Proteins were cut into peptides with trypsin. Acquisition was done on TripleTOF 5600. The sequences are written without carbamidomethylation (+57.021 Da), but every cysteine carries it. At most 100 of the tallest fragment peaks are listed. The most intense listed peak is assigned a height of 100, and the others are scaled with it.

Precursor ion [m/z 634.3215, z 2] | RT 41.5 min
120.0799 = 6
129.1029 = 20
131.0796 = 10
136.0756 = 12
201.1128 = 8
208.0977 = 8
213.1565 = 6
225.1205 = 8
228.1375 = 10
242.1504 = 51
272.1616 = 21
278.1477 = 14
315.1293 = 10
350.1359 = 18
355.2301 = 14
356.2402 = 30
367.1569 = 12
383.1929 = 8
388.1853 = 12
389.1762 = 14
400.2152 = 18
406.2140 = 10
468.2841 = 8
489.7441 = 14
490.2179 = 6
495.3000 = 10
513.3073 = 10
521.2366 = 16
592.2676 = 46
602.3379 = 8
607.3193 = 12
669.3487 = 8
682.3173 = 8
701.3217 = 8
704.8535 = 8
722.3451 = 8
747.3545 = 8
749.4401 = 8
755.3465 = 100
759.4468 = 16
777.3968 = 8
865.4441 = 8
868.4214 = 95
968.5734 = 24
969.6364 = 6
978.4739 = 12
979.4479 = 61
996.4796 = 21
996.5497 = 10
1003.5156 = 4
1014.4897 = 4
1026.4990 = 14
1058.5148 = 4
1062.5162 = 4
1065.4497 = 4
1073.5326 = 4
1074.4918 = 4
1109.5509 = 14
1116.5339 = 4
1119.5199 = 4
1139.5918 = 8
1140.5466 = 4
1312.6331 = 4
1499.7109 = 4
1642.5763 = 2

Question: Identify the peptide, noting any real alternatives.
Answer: SALQLYADQMK (confidence 99%)

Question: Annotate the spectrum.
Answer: 755.3465 y6, 868.4214 y7, 979.4479 y8-NH3, 242.1504 int(LQ), 592.2676 y5, 996.4796 y8, 272.1616 b3, 129.1029 y1-H2O, 350.1359 int(YAD), 400.2152 b4, 521.2366 y4, 355.2301 int(LQL), 489.7441 y8-H2O(2+), 1109.5509 y9, 978.4739 y8-H2O, 136.0756 imm Y, 131.0796 a2, 406.2140 y3, 495.3000 b5-H2O, 315.1293 int(ADQ), 513.3073 b5, 383.1929 b4-NH3

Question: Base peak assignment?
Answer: At m/z 755.3465: y6, corresponding to the last 6 residues (YADQMK), charge 1+.